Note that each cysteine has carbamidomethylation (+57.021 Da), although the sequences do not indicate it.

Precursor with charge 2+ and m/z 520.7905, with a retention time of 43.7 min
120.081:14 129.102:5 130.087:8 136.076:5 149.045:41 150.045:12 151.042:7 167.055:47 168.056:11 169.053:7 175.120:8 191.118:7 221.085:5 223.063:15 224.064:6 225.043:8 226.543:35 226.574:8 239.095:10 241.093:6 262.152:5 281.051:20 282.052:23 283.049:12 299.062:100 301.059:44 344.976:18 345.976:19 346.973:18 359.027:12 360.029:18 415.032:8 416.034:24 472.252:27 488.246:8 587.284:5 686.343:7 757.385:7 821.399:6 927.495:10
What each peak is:
| m/z | ion |
|---|---|
| 175.120 | y1+ +R |
| 472.252 | y4+ +PAE |
| 587.284 | y5+ +D |
| 686.343 | y6+ +V |
| 757.385 | y7+ +A |
| 927.495 | y9+ +GL |
Assignment: IGLAVDPAER 0.90
Modified residues: none
Theoretical neutral mass: 1039.5662 Da
Error: +0.2 ppm
Share of listed intensity explained: 10%
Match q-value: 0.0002
Measured neutral mass: 1039.566 Da
Stretches of unproven order: G2-L3, P7-E9

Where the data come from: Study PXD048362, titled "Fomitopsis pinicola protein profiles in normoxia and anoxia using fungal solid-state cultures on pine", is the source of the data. Sample origin: Fomitopsis pinicola. Digest: trypsin. Acquisition was done on Orbitrap Exploris 480.